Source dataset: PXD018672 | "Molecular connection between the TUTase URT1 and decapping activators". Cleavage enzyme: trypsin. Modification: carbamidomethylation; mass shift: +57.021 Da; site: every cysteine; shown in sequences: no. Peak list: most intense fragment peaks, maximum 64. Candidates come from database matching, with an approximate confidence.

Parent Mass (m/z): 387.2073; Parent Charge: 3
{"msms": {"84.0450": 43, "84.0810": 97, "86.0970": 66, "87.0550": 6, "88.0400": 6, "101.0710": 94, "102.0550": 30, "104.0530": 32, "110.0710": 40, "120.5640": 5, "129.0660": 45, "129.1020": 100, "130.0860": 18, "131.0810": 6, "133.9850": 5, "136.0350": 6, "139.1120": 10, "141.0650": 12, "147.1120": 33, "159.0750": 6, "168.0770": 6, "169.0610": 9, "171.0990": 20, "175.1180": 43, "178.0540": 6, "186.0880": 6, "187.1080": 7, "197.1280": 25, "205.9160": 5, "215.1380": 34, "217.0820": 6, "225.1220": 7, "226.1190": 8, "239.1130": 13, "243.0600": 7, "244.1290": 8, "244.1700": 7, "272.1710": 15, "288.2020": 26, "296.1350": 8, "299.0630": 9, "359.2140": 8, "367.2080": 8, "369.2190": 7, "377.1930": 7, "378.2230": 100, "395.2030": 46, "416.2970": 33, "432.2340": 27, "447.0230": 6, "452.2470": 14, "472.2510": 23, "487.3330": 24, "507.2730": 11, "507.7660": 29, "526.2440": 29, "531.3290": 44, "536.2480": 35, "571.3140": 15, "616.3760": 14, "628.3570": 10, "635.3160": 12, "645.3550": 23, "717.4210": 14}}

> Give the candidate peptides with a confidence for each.
#1 GAQGETEALRK, probability 99%

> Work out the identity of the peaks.
84.05 immonium E-18, 84.08 immonium K-17, 86.10 immonium L/I, 101.07 a2, 102.06 immonium E, 129.07 b2, 129.10 y1-18, 130.09 y1-17, 147.11 y1, 239.11 b3-18, 244.17 y4^2, 296.14 b4-18, 359.21 y6^2, 416.30 y3, 452.25 y8^2, 487.33 y4, 507.27 y9-18^2, 507.77 y9-17^2, 616.38 y5, 717.42 y6

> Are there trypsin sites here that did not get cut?
1; cleavage was missed after R10.

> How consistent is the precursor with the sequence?
Theory gives m/z 387.2070; the error is then +0.7 ppm.

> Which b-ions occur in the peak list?
b2.

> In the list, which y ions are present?
y1, y3, y4, y5, y6 and y8.